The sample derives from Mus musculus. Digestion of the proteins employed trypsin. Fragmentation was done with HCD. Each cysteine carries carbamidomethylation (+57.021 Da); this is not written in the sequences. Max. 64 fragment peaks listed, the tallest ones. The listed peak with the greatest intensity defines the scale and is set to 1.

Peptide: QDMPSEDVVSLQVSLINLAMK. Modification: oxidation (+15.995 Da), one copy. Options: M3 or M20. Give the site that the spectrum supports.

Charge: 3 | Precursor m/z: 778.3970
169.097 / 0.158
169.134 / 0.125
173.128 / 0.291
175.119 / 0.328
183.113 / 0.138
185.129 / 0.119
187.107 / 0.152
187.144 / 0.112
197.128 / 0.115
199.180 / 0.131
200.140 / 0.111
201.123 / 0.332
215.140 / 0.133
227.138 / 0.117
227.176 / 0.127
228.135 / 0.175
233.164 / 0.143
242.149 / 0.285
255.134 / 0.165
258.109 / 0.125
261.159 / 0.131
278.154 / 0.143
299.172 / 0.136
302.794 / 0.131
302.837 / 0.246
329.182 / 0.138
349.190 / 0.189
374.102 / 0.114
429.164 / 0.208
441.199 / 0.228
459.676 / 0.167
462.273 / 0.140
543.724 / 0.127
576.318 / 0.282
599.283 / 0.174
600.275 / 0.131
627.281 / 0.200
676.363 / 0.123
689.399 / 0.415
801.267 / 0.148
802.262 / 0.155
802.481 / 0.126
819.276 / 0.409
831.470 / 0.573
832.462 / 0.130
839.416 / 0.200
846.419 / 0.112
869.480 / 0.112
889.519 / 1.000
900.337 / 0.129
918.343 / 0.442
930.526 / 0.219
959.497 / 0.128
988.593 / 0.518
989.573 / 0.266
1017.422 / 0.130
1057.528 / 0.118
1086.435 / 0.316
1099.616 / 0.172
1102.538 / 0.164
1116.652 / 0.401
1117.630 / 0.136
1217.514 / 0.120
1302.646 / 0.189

The site that agrees with y8 at 889.519, b8 at 918.343 and y9 at 988.593 is M3 and not M20. M3 carries the modification: QDM[Oxidation]PSEDVVSLQVSLINLAMK.

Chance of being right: 0.99
Marked peaks: 278.154 is y2, 349.190 is y3, 462.273 is y4, 576.318 is y5, 689.399 is y6, 802.481 is y7, 889.519 is y8, 988.593 is y9, 1116.652 is y10, 819.276 is b7, 918.343 is b8, 1017.422 is b9, 1217.514 is b11, 1099.616 is y10-17, 374.102 is b3-17, 801.267 is b7-18, 802.262 is b7-17, 900.337 is b8-18, 1086.435 is b10-18, 169.097 is VS-18 internal, 173.128 is SL-28 internal, 183.113 is SL-18 internal, 185.129 is LA internal, 187.107 is VS internal, 199.180 is LI-28 internal, 200.140 is QV-28 internal, 201.123 is SL internal, 227.176 is LI internal, 228.135 is QV internal, 242.149 is LQ internal, 299.172 is NLA internal, 329.182 is SLQ internal, 429.164 is PSED internal